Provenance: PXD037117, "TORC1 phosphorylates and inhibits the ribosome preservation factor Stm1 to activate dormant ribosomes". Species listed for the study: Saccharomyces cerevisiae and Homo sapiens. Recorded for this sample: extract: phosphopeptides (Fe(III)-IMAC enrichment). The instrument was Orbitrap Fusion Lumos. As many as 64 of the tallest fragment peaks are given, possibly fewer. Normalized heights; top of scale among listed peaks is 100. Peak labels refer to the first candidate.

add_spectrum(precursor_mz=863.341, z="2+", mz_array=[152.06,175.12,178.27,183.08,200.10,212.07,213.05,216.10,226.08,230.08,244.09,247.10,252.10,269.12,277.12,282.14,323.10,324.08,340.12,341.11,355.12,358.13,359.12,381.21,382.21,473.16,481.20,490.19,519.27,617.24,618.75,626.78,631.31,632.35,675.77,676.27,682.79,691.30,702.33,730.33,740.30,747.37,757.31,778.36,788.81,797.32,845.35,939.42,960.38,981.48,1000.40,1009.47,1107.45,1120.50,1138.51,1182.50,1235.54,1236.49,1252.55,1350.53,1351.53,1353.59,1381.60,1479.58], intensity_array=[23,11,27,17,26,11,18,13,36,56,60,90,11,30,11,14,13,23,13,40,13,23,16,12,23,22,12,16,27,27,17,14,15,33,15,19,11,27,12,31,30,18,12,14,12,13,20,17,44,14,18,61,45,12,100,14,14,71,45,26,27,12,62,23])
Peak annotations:
  183.08 b2-17
  200.10 b2
  216.10 internal-EN-28
  226.08 internal-EN-18
  230.08 y2-17
  244.09 internal-EN
  247.10 y2
  269.12 b3-98
  277.12 internal-FE
  358.13 y3-18
  359.12 y3-17
  382.21 b4-98
  473.16 y4-17
  481.20 internal-HIDD
  490.19 y4
  519.27 b5-98
  617.24 b5
  618.75 b10^2
  626.78 b11-98^2
  632.35 b6-98
  675.77 b11^2
  676.27 b11^2 13C
  691.30 b12-98^2
  702.33 a6
  730.33 b6
  740.30 b12^2
  747.37 b7-98
  797.32 b13^2
  845.35 b7
  960.38 b8
  1009.47 b9-98
  1107.45 b9
  1138.51 b10-98
  1236.49 b10
  1252.55 b11-98
  1350.53 b11
  1351.53 b11 13C
  1381.60 b12-98
  1479.58 b12
Proposed sequence: AQS[Phospho]IHIDDFENENN (secure)
Backbone bonds with an ion: 10 of 13